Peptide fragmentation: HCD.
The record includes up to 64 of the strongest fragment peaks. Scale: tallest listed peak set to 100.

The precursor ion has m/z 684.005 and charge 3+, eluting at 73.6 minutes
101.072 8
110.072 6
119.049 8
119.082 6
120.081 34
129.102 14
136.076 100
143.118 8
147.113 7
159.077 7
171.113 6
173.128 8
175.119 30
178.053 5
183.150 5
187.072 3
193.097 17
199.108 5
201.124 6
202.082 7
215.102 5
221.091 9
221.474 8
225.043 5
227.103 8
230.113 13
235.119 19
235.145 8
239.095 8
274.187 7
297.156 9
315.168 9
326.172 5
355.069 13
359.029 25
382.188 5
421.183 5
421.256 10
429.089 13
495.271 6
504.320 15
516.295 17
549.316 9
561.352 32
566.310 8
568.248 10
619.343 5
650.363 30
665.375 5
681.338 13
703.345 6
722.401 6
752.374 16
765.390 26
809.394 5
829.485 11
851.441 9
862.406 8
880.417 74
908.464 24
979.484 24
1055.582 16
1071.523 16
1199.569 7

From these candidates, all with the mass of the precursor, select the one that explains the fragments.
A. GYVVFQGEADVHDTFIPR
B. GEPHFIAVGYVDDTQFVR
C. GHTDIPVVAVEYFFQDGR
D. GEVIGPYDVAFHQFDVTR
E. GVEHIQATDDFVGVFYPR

Option B.

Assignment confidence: almost certain, 99%
Peak annotations: 101.072 [immonium Q] | 110.072 [immonium H] | 120.081 [immonium F] | 136.076 [immonium Y] | 143.118 [internal AV-CO] | 159.077 [a2] | 171.113 [internal AV] | 175.119 [y1] | 187.072 [b2] | 193.097 [internal GY-CO] | 199.108 [internal EP-CO] | 215.102 [internal VD] | 221.091 [internal GY] | 227.103 [internal EP] | 230.113 [internal TQ] | 235.119 [internal PH] | 274.187 [y2] | 382.188 [internal PHF] | 421.183 [b4] | 421.256 [y3] | 495.271 [internal PHFI] | 549.316 [y4] | 566.310 [internal PHFIA] | 568.248 [b5] | 650.363 [y5] | 665.375 [internal PHFIAV] | 681.338 [b6] | 752.374 [b7] | 765.390 [y6] | 851.441 [b8] | 862.406 [y7-H2O] | 880.417 [y7] | 908.464 [b9] | 979.484 [y8] | 1071.523 [b10] | 1199.569 [y10]